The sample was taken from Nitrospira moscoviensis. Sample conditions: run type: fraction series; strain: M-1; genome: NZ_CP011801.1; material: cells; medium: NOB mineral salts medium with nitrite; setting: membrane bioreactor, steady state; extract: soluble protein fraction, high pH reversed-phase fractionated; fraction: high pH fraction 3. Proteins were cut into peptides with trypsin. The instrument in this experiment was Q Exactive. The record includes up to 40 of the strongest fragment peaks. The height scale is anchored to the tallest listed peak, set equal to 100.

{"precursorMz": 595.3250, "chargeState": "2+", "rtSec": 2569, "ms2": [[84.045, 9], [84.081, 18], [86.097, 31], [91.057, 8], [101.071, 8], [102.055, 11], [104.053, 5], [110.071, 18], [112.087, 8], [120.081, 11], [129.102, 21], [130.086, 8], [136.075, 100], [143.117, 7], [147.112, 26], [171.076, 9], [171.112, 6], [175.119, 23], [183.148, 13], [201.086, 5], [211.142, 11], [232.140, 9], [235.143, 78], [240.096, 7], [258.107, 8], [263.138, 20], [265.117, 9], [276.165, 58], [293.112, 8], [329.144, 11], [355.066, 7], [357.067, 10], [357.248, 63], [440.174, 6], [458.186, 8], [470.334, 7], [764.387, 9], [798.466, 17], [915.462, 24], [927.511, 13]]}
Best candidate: VYEAEQIPIK
ID confidence: confident
Formula: C55H88N12O17; Calculated mass: 1188.6390 Da; Matched intensity: 70%; Bonds covered: 5 of 9; Precursor neutral mass: 1188.635 Da; Residues whose order the peaks leave open: V1-Y2, A4-Q6, P8-I9
Assignments: y1 = 147.11; y3 = 357.25; y4 = 470.33; y7 = 798.47; y8 = 927.51; b2 = 263.14; y1-H2O = 129.10; y1-NH3 = 130.09; a2 = 235.14; int IP-CO = 183.15; int EA = 201.09; int IP = 211.14; int EQ-H2O = 240.10; int EQ = 258.11; int YE-CO = 265.12; int YE = 293.11; int AEQ = 329.14; int EAEQ = 458.19; immonium E-H2O = 84.05; immonium K-NH3 = 84.08; immonium L/I = 86.10; immonium Q = 101.07; immonium E = 102.06; immonium Y = 136.08